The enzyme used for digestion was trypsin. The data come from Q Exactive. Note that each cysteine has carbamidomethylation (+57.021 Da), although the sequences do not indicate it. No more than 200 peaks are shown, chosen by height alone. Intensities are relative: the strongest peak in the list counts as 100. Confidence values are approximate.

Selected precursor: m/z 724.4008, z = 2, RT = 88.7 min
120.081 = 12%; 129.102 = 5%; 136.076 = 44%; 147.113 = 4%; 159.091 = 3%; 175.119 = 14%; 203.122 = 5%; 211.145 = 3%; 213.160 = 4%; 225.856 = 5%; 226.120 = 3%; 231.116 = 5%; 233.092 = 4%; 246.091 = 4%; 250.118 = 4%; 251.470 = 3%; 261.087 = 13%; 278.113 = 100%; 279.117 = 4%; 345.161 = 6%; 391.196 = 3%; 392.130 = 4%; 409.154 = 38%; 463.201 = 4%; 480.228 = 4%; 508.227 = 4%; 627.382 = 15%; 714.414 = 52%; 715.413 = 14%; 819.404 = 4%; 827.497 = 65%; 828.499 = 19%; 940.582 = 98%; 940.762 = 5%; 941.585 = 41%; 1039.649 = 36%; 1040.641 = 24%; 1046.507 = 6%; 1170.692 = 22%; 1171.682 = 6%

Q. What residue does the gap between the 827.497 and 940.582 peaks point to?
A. The two peaks differ by 113.085; this matches leucine or isoleucine (L/I), residue mass 113.084.

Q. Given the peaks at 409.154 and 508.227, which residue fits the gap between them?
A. Observed difference: 99.073. Matching residue: valine (V). Residue mass: 99.068.

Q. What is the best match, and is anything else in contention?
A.
  YNMVIISPILER | confident, 99%

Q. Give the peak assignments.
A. y1 (175.119), y5 (627.382), y6 (714.414), y7 (827.497), y8 (940.582), y9 (1039.649), y10 (1170.692), b2 (278.113), b3 (409.154), b4 (508.227), b2-NH3 (261.087), b3-NH3 (392.130), a2 (250.118), a4 (480.228), int MV-CO (203.122), int PI (211.145), int VI (213.160), int MV (231.116), int NM (246.091), int NMV (345.161), imm. Y (136.076), b2 13C (279.117), y6 13C (715.413), y7 13C (828.499), y8 13C (941.585)

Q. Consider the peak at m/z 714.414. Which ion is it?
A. The annotation at m/z 714.414 is y6, which stands for the last 6 residues (SPILER), charge 1+.

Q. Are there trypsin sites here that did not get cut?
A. No, none.